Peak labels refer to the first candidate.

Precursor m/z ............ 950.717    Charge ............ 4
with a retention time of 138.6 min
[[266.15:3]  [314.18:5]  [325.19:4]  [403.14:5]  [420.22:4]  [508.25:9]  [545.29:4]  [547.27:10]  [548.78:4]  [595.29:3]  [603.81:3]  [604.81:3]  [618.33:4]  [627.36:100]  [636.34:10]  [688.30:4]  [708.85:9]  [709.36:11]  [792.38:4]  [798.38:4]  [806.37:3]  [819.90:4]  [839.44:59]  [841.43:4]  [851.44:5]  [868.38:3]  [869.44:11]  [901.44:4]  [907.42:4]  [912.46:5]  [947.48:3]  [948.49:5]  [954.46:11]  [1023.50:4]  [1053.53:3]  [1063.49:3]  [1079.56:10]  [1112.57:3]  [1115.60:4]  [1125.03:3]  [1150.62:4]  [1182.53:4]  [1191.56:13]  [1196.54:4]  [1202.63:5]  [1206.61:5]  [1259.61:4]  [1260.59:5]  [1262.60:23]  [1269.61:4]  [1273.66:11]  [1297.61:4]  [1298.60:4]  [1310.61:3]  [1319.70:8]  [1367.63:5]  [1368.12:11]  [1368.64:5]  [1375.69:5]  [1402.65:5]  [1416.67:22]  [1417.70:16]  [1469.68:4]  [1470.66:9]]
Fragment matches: 627.36 is y5; 314.18 is y5^2; 839.44 is y7 +PD; 420.22 is y7^2; 954.46 is y8 +D; 1053.53 is y9 +V; 1297.61 is y11 +DE; 1125.03 is y19^2; 1182.53 is y20^2 +D; 1191.56 is y31^3; 618.33 is b11^2; 508.25 is internal-PSVSH; 636.34 is internal-PSVSHK
Candidate sequences:
1. ILPSVSHKPFESIDEGQVTHNWDEVDPDPNQLR with an M+1 precursor (confidence 90%)
Modified residues: none; Calculated monoisotopic mass: 3797.8285 Da; Share of listed intensity explained: 43%; Bond coverage: 9 of 32; Taxon: Homo sapiens; Precursor neutral mass: 3798.839 Da (M+1 peak)

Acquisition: Biological source: Homo sapiens. Conditions of this sample: material: colon mucosa biopsy; clinical group: rheumatoid arthritis, gastrointestinal healthy; method: label-free LC-MS/MS, Q Exactive Plus, positive DDA. Proteolysis was carried out with trypsin. Fragmented using HCD.